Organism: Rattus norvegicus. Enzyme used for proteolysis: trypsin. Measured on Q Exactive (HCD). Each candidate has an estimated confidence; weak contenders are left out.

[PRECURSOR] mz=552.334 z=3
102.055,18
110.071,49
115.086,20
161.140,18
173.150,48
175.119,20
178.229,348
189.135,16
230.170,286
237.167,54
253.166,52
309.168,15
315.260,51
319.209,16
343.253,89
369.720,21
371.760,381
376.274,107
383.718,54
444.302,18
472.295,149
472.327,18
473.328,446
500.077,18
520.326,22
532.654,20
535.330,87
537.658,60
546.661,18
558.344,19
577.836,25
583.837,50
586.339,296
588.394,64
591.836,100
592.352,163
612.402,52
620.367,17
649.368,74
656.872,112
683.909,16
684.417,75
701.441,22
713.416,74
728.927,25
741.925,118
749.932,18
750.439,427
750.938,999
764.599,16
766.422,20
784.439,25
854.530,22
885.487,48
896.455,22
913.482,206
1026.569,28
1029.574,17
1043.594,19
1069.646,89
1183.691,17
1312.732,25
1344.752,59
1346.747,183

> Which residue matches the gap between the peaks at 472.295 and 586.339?
With a residue mass of 114.043, asparagine (N) matches the gap of 114.044.

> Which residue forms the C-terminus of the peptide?
Lysine, symbol K.

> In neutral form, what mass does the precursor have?
Neutral mass: 1653.980 Da; formula: (m/z − 1.00728) × 3.

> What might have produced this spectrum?
  [+229.1629]-LENPTELRPK[+229.1629] (0.99)

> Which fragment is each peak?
{"y1": 376.27, "y2": 473.33, "y2^2": 237.17, "y4^2": 371.76, "y7": 1069.65, "y7^2": 535.33, "y8": 1183.69, "y8^2": 592.35, "y9": 1312.73, "y9^2": 656.87, "b1": 343.25, "b2": 472.30, "b3": 586.34, "b5": 784.44, "b6": 913.48, "b7": 1026.57, "b8^2": 591.84, "y3-NH3": 612.40, "y5-NH3": 854.53, "y8-NH3^2": 583.84, "b5-H2O": 766.42, "b6-NH3": 896.46, "a1": 315.26, "a2": 444.30, "a3": 558.34, "a6": 885.49, "precursor-NH3^3": 546.66, "imm E": 102.06, "tag ion": 230.17}